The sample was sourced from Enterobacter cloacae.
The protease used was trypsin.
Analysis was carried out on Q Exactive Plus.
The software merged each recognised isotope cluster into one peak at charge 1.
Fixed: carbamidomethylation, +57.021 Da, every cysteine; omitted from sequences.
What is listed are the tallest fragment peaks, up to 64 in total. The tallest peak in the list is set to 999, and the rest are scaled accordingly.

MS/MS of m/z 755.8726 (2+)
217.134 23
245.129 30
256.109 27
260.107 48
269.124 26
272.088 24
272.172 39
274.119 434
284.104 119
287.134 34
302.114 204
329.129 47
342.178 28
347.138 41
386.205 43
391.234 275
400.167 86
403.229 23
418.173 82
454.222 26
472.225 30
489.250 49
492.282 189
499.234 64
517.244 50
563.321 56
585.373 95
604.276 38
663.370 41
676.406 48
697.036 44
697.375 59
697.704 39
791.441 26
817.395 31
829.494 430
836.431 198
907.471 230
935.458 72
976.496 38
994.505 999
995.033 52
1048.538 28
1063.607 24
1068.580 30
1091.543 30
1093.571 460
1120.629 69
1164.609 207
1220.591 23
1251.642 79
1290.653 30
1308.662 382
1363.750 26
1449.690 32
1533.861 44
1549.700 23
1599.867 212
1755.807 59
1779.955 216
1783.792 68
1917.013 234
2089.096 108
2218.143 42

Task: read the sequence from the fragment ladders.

Precursor at m/z 755.8726 and 2+, hence neutral mass 1509.731 Da.

y-ion ladder, read starting at the C-terminus, from H2O plus a proton (19.018):
y ion 391.234: +372.216 = a gap (residues unknown)
y ion 492.282: +101.048 = T
y ion 563.321: +71.039 = A
y ion 676.406: +113.085 = L/I
y ion 836.431: +160.025 = C(+57.02)
y ion 907.471: +71.040 = A
y ion 994.505: +87.034 = S
y ion 1093.571: +99.066 = V
y ion 1164.609: +71.038 = A
y ion 1251.642: +87.033 = S
y ion 1308.662: +57.020 = G
What is left from the last y ion to MH+: 202.08 = maybe A + M, or D + S, or T + T; order not shown

b-ion ladder, read starting at the N-terminus, from a single proton (1.007):
b ion 260.107: +259.100 = maybe C(+57.02) + V, or M + Q; order not shown
b ion 347.138: +87.031 = S
b ion 418.173: +71.035 = A
b ion 517.244: +99.071 = V
b ion 604.276: +87.032 = S

The steps fix [202.08 Da]GSAVSACLAT[372.216 Da], where a mass stands for residues that they leave open. Any L could be I.

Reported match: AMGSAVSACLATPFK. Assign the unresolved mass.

202.08 Da is AM, whose residues add up to 202.078.
372.216 Da is PFK, whose residues add up to 372.216.
Total: 1509.732 Da calculated, 1509.731 Da from the precursor.

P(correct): 99%
Interpreted peaks:
217.134  internal-PF-CO
245.129  internal-PF
260.107  b3
329.129  b4-H2O
347.138  b4
391.234  y3
400.167  b5-H2O
418.173  b5
489.250  a6
492.282  y4
499.234  b6-H2O
517.244  b6
563.321  y5
604.276  b7
676.406  y6
836.431  y7
907.471  y8
976.496  y9-H2O
994.505  y9
1093.571  y10
1164.609  y11
1251.642  y12
1290.653  y13-H2O
1308.662  y13